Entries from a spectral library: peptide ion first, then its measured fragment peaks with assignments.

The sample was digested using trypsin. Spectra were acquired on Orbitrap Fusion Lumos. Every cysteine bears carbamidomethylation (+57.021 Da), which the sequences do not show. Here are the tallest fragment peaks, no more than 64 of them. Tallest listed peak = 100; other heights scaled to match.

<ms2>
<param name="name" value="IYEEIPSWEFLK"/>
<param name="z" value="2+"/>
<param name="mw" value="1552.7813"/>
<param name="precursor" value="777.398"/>
<mz>175.1186 187.0713 215.1386 241.0820 244.0921 246.1554 249.1593 259.0916 265.1188 274.1871 277.1541 293.1127 317.1749 353.1595 403.2282 406.1963 407.2642 422.1539 455.2399 462.2282 482.2047 490.2296 500.2128 507.2450 518.2217 535.2392 536.3068 609.2966 613.3152 619.2849 629.2668 641.3165 647.2808 722.3847 732.3665 738.3427 742.3469 743.3397 760.3622 795.3608 804.3776 809.4175 848.4865 903.4432 906.4642 913.5295 914.4904 924.3978 977.5182 1019.5422 1035.4368 1041.5981 1053.4459 1105.5845 1130.5876 1146.5251 1148.5764 1151.5510 1178.5967 1259.6097 1277.6315 1280.5925 1440.6970 1553.7827</mz>
<abundance>5 3 3 4 3 5 23 8 3 5 14 11 3 4 3 8 7 15 7 6 4 3 15 3 5 8 4 13 7 4 3 10 12 4 5 4 4 3 9 23 11 3 3 7 73 3 3 14 5 9 3 3 9 6 3 8 8 5 5 4 18 3 3 100</abundance>
<label>"" "" "" "" "" "" "a2" "" "" "" "b2" "" "" "" "" "b3" "y3" "internal YEE" "" "" "" "" "internal PSWE" "a4" "" "b4" "y4" "" "" "" "" "" "internal PSWEF" "y5" "" "" "" "" "internal PSWEFL" "" "" "y6" "" "" "y7" "" "" "" "" "" "" "" "" "" "y9-H2O" "" "" "" "" "" "y10" "" "y11" "precursor"</label>
</ms2>
ID confidence: high, 99%

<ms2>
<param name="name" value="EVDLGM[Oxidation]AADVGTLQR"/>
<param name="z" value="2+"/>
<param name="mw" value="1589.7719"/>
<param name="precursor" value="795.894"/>
<mz>136.0748 147.1120 152.2723 153.3749 175.1190 178.2445 183.1123 183.1490 201.1234 211.1072 244.3002 286.1479 303.1775 326.1333 344.1448 421.6394 434.7007 496.2353 574.3300 643.2922 673.3953 733.1970 762.5913 776.8088 788.4205 859.4613 930.4990 992.4809 1013.5443 1070.5474 1119.0771 1134.5507 1183.6298 1298.6808</mz>
<abundance>9 6 5 8 15 14 19 12 42 19 7 9 13 28 16 8 9 13 40 11 71 12 13 10 46 61 54 15 18 100 11 49 15 18</abundance>
<label>"" "" "" "" "y1" "" "" "" "a2" "b2-H2O" "" "y2-NH3" "y2" "b3-H2O" "b3" "" "" "b5-H2O" "y5" "" "y6" "" "" "" "y7" "y8" "y9" "" "" "" "" "y11" "" ""</label>
</ms2>
ID confidence: high, 99%

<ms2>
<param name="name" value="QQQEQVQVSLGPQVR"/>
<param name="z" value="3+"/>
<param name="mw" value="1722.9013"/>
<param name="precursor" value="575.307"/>
<mz>147.1099 169.0967 173.1282 175.1185 183.1125 187.1436 189.0864 200.1385 203.0660 217.0808 226.1184 228.1340 237.1236 240.0977 250.1529 257.1247 258.1063 260.1390 270.1447 283.1393 288.1327 297.1550 321.6448 356.1078 368.1561 383.2298 401.2384 426.2075 482.2736 496.2093 497.1997 499.2971 513.2432 514.2281 531.2544 539.2943 556.3186 624.2721 625.2657 642.2827 669.4010 679.3151 723.3354 724.3224 741.3531 750.3595 755.8865 756.4308 758.4271 805.3765 851.3954 853.4026 855.4999 857.5261 863.4465 869.4159 870.4076 966.5455 983.5608 1002.4567 1149.5964 1187.5984 1492.7417 1584.0203</mz>
<abundance>6 7 9 11 6 8 7 6 7 5 5 10 7 11 6 6 4 8 6 4 6 4 10 7 16 6 16 4 6 6 17 37 7 15 8 5 96 23 13 54 44 5 10 15 43 9 6 100 10 6 12 4 74 5 12 10 5 8 20 7 55 8 18 6</abundance>
<label>"" "" "" "y1" "" "" "" "internal QV-CO" "" "" "internal PQ" "internal QV" "" "b2-NH3" "y4^2" "b2" "internal QE" "" "" "internal GPQ" "" "" "" "" "b3-NH3" "" "" "" "y4-NH3" "b4-H2O" "b4-NH3" "y4" "" "b4" "" "y5-NH3" "y5" "b5-H2O" "b5-NH3" "b5" "y6" "" "b6-H2O" "b6-NH3" "b6" "" "" "y7" "" "" "b7-H2O" "" "y8" "" "" "b7" "" "y9-NH3" "y9" "" "" "" "" ""</label>
</ms2>
ID confidence: high, 99%